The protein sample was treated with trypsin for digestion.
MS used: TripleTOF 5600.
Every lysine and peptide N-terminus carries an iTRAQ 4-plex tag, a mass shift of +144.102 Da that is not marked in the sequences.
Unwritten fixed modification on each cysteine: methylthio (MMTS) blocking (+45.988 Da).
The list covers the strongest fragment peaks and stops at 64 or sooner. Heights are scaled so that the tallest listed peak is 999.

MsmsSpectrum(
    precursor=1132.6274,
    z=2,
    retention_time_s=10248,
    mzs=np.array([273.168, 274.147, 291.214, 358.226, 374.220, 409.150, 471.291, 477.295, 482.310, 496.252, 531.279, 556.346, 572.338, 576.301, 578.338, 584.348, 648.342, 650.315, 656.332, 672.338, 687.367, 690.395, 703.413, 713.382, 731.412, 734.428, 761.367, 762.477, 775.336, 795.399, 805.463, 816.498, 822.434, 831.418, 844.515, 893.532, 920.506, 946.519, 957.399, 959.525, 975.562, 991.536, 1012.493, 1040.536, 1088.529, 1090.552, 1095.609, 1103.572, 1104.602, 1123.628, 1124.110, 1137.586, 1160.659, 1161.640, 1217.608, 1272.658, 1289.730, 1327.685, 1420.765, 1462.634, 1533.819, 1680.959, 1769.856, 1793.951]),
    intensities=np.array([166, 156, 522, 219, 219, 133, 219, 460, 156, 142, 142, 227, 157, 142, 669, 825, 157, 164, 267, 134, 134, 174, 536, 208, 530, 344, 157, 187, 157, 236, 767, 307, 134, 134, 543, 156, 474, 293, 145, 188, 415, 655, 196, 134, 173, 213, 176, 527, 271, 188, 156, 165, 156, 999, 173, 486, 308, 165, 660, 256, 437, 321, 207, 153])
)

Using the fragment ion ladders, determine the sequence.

Taking the precursor at m/z 1132.6274 with its charge of 2+, we get a neutral mass of 2263.240 Da.

In the y series, reading runs from the C-terminus and begins at water plus a proton (19.018):
y1 291.214: +272.196 = K(+144.10)
y2 477.295: +186.081 = W
y3 578.338: +101.043 = T
y 734.428: +156.090 = perhaps R, or G + V (order unknown)
y 805.463: +71.035 = A
y 920.506: +115.043 = D
y 991.536: +71.030 = A
y 1104.602: +113.066 = L/I
y 1161.640: +57.038 = G
y 1533.819: +372.179 = an open gap
Last y -> MH+ (whole peptide): 730.43 = an open gap

Beginning at a proton (1.007), read the b ions from the N-terminus:
b1 273.168: +272.161 = Q with the terminal +144.10
b2 374.220: +101.052 = T
b4 584.348: +210.128 = perhaps L/I + P (order unknown)
b5 731.412: +147.064 = F
b6 844.515: +113.103 = L/I
b7 975.562: +131.047 = M

Between the cleavages of b 975.562 and y 1161.640, by the precursor mass: 128.05 = Q

Together the steps give QT[210.128 Da]FLMQGLADA[156.090 Da]TWK, with each open stretch written as its mass. Mass does not tell L from I, so L stands for either.

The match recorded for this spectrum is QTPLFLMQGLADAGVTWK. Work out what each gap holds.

PL accounts for the 210.128 gap (calc. 210.137).
GV accounts for the 156.090 gap (calc. 156.090).
The whole peptide comes to 2263.228 Da, against 2263.240 measured.

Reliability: 0.99
Fragment matches:
- y1 +K, 291.21
- y2 +W, 477.30
- y3 +T, 578.34
- y5 +GV, 734.43
- y6 +A, 805.46
- y7 +D, 920.51
- y8 +A, 991.54
- y9 +L, 1104.60
- y10 +G, 1161.64
- y12 +MQ, 1420.77
- y13 +L, 1533.82
- y15 +LF, 1793.95
- b1 +Q, 273.17
- b2 +T, 374.22
- b4 +PL, 584.35
- b5 +F, 731.41
- b6 +L, 844.52
- b7 +M, 975.56
- y11-NH3, 1272.66
- precursor-H2O(2+), 1123.63
- precursor-NH3(2+), 1124.11